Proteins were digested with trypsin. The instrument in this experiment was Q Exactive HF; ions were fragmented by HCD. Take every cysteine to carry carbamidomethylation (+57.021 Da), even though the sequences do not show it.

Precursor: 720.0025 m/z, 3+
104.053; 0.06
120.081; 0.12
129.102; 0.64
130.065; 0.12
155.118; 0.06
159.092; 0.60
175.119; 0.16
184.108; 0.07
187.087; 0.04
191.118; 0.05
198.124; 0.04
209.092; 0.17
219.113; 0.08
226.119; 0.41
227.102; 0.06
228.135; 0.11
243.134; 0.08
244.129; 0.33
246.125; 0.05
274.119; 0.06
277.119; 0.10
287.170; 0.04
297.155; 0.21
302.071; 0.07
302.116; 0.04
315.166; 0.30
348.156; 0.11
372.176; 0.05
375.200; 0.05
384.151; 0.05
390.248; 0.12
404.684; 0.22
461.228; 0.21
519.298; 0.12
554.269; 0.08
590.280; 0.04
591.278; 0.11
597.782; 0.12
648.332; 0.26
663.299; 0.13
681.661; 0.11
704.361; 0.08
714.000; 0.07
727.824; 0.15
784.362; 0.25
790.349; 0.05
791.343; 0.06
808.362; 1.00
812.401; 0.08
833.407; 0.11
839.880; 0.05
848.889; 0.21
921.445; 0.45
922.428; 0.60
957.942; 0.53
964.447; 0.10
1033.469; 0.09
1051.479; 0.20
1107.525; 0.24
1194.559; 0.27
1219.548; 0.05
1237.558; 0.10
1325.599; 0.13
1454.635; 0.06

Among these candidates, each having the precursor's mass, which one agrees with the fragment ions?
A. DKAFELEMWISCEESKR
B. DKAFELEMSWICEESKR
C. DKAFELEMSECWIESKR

Select B (DKAFELEMSWICEESKR). A count of matched b and y ions gives 22 for A, 27 for B and 22 for C.

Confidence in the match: 99%
Peak identities:
175.119	y1
390.248	y3
648.332	y5
808.362	y6
404.684	y6++
921.445	y7
461.228	y7++
1107.525	y8
554.269	y8++
1194.559	y9
597.782	y9++
1325.599	y10
663.299	y10++
1454.635	y11
727.824	y11++
784.362	y12++
848.889	y13++
922.428	y14++
957.942	y15++
681.661	y16+++
244.129	b2
315.166	b3
591.278	b5
704.361	b6
833.407	b7
964.447	b8
1051.479	b9
1237.558	b10
790.349	y6-H2O
791.343	y6-NH3
839.880	y13-H2O++
226.119	b2-H2O
227.102	b2-NH3
297.155	b3-H2O
1033.469	b9-H2O
1219.548	b10-H2O
287.170	a3
714.000	p-H2O+++
191.118	internal AF-CO
219.113	internal AF
243.134	internal EL
246.125	internal SW-CO
274.119	internal SW
277.119	internal FE
348.156	internal AFE
372.176	internal ELE
104.053	imm(M)
120.081	imm(F)
159.092	imm(W)